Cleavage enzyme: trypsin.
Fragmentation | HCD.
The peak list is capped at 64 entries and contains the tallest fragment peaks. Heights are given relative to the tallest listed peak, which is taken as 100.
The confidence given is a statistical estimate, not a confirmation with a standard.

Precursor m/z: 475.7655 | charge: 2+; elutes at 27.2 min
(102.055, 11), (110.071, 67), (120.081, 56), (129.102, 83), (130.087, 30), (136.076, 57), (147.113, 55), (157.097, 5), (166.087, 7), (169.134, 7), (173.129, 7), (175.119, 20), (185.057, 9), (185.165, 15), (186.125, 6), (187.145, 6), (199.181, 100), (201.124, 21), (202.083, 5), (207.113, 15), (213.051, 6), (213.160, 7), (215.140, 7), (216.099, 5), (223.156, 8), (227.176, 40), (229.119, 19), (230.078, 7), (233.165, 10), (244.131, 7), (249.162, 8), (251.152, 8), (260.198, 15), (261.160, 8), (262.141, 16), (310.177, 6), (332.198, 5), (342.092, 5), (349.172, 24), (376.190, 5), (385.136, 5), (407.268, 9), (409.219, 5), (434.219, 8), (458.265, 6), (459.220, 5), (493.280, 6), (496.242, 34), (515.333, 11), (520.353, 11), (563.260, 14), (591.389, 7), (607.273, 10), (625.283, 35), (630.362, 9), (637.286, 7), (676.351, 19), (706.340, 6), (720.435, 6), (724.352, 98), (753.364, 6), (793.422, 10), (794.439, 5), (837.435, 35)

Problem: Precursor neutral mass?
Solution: 949.516 Da [(m/z − 1.00728) × 2].

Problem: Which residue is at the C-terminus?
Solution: K, lysine.

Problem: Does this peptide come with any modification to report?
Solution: The answer is no.

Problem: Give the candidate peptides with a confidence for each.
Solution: ILVEFSDK
Assignment confidence: 99%
Also possible: none found

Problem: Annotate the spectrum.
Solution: 102.06 -> imm(E), 120.08 -> imm(F), 129.10 -> y1-H2O, 130.09 -> y1-NH3, 147.11 -> y1, 185.17 -> LV-CO internal, 199.18 -> a2, 201.12 -> VE-CO internal, 213.16 -> LV internal, 227.18 -> b2, 229.12 -> VE internal, 244.13 -> y2-H2O, 262.14 -> y2, 349.17 -> y3, 376.19 -> VEF internal, 496.24 -> y4, 607.27 -> y5-H2O, 625.28 -> y5, 706.34 -> y6-H2O, 724.35 -> y6, 837.44 -> y7

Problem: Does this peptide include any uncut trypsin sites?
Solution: None were missed.

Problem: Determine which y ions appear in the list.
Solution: y1, y2, y3, y4, y5, y6 and y7.

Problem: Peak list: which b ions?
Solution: b2.

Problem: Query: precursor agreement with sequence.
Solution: The m/z calculates to 475.7633, so the error is +4.6 ppm.